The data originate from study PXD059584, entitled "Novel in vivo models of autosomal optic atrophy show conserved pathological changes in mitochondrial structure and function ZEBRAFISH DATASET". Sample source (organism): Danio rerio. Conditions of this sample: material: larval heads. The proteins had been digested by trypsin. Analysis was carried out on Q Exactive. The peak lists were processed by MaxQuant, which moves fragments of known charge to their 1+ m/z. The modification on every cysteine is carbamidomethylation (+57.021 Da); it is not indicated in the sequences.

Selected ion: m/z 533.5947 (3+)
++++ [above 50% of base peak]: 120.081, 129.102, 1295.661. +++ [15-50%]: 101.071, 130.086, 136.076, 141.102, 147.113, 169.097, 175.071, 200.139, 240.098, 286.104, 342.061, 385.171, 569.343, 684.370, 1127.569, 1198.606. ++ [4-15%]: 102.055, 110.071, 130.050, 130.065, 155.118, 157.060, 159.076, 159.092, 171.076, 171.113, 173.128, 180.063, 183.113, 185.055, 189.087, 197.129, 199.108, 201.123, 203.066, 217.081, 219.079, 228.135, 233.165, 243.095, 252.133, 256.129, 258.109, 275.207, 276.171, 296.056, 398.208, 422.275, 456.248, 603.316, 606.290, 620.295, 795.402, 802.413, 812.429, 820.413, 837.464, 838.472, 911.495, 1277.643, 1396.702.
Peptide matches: {"DSTPASEVQDFFKK": 0.99}
Modified residues: none; Molecular formula: C71H107N17O25; Bonds covered: 11 of 13; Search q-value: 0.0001; From protein: Protein disulfide-isomerase A4 (pdia4, Q1ECX9); Residues: 375-388; Species: Danio rerio
Assigned peaks: 1295.661 = y(11) | 120.081 = imm F | 129.102 = y(1)-H2O | 200.139 = internal VQ-CO | 1127.569 = y(9) | 141.102 = internal PA-CO | 286.104 = b(3)-H2O | 147.113 = y(1) | 1198.606 = y(10) | 169.097 = internal PA | 175.071 = a(2) | 684.370 = y(5) | 101.071 = imm Q | 385.171 = internal PASE | 130.086 = y(1)-NH3 | 569.343 = y(4) | 812.429 = y(6) | 911.495 = y(7) | 185.055 = b(2)-H2O | 275.207 = y(2) | 203.066 = b(2) | 102.055 = imm E | 171.076 = internal ST-H2O | 217.081 = internal SE | 795.402 = y(6)-NH3 | 1277.643 = y(11)-H2O | 256.129 = internal PAS | 422.275 = y(3) | 171.113 = internal TP-CO | 228.135 = internal VQ | 276.171 = internal FK | 1396.702 = y(12) | 199.108 = internal TP | 456.248 = y(7)^2+ | 189.087 = internal ST | 398.208 = y(6)-NH3^2+ | 159.076 = internal AS